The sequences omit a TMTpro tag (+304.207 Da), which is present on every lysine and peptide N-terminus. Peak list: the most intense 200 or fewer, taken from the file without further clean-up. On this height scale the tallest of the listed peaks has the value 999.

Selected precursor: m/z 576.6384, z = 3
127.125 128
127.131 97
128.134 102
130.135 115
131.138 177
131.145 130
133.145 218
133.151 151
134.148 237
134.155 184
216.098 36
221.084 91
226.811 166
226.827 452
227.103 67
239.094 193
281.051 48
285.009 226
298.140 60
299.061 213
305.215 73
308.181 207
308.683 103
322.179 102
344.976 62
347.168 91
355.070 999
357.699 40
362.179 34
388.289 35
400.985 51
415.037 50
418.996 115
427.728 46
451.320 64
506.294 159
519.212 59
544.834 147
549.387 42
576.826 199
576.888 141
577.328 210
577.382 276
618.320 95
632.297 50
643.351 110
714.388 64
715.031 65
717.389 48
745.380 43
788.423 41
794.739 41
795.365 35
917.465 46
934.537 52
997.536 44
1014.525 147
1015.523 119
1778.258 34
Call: NSHAPEAVVEGASR (prob. 0.99)
Formula: C66[13C]7H119N21[15N]2O25
Calculated mass: 1726.8923 Da
Bonds covered: 7 of 13
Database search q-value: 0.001
Precursor neutral mass: 1726.893 Da
Specificity: one end was not made by the enzyme
Residues the ladder does not order: N1-S2, V9-R14
Annotated peaks: 127.125 tag reporter, 127.131 tag reporter, 128.134 tag reporter, 130.135 tag reporter, 131.138 tag reporter, 131.145 tag reporter, 133.145 tag reporter, 133.151 tag reporter, 134.148 tag reporter, 134.155 tag reporter, 305.215 whole tag, 322.179 b(3)++, 357.699 b(4)++, 506.294 b(2)+, 618.320 y(6)+, 643.351 b(3)+, 714.388 b(4)+, 717.389 y(7)+, 788.423 y(8)+, 917.465 y(9)+, 1014.525 y(10)+, 1015.523 y(10)+ M+1

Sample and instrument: Digestion was done with trypsin. The mass spectrometer used for acquisition was Orbitrap Fusion Lumos.